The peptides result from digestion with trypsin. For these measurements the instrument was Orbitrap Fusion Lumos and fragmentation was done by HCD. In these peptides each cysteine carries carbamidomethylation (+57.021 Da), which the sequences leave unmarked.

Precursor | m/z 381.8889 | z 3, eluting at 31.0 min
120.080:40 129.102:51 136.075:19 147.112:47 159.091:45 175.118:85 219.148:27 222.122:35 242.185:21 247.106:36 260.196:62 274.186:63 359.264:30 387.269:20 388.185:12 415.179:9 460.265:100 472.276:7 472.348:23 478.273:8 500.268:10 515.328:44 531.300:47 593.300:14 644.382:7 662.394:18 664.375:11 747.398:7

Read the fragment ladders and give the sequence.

Converting the precursor at m/z 381.8889 (3+) to neutral mass gives 1142.645 Da.

y series, read from the C-terminus, beginning at water plus a proton (19.018):
y1 175.118: +156.100 = R
y2 274.186: +99.068 = V
y3 460.265: +186.079 = W
y4 531.300: +71.035 = A
y5 644.382: +113.082 = L/I
Last y ion to MH+: 499.27 = a gap, not read here

b fragments, read from the N-terminus, starting with one proton (1.007):
b2 242.185: +241.178 = a gap (could be K + L/I, in either order)
b4 500.268: +258.083 = maybe E + E

From these steps alone: [gap 241.178][gap 258.083]LAWVR. Mass does not tell L from I, so L stands for either.

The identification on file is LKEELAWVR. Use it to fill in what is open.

The gap of 241.178 is LK, calculated 241.179.
The gap of 258.083 is EE, calculated 258.085.
Whole peptide: calculated 1142.645 Da, measured 1142.645.

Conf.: very high
Matched peaks:
imm. W: 159.091
y1: 175.118
y3-NH3++: 222.122
b2: 242.185
y2: 274.186
y3: 460.265
a4: 472.276
b4: 500.268
y4: 531.300
y5: 644.382